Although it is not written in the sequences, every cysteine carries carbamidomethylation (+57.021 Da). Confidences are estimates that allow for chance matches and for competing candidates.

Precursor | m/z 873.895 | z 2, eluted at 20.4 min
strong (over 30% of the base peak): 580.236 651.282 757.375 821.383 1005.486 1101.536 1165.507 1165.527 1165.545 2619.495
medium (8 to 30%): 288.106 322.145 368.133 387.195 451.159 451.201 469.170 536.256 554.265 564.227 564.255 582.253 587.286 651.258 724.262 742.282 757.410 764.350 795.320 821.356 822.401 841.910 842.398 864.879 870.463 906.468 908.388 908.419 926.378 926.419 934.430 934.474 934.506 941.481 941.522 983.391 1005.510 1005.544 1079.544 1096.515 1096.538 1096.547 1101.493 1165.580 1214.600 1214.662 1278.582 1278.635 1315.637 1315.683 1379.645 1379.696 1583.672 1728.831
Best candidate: YGM[+15.9949]TLCALGIAEEM[+15.9949]R
Confidence: very high
Modifications: oxidation on M3 and oxidation on M14
Chemical formula: C72H119N19O25S3
Intensity explained: 59%
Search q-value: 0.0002
Stretches of unproven order: G2-M3, M14-R15
Identified fragments:
m/z 322.145: y2
m/z 451.201: y3
m/z 580.236: y4
m/z 651.282: y5
m/z 764.350: y6
m/z 821.383: y7
m/z 934.474: y8
m/z 1005.510: y9
m/z 1165.527: y10
m/z 1278.635: y11
m/z 1379.645: y12
m/z 1583.672: y14
m/z 368.133: b3
m/z 469.170: b4
m/z 582.253: b5
m/z 742.282: b6
m/z 926.419: b8
m/z 1096.515: b10
m/z 387.195: y3-CH4SO
m/z 757.375: y7-CH4SO
m/z 870.463: y8-CH4SO
m/z 1101.536: y10-CH4SO
m/z 1214.600: y11-CH4SO
m/z 451.159: b4-H2O
m/z 564.255: b5-H2O
m/z 724.262: b6-H2O
m/z 795.320: b7-H2O
m/z 908.388: b8-H2O
m/z 1278.582: b12-H2O
m/z 554.265: a5
m/z 864.879: prec-H2O++

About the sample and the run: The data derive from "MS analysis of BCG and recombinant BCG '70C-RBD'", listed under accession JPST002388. The sample: organism: Mycobacterium bovis BCG; medium: Sauton medium; extract: SDS-PAGE gel band, in-gel trypsin digest. Digestion was done with trypsin. The measurements were made on TripleTOF 5600.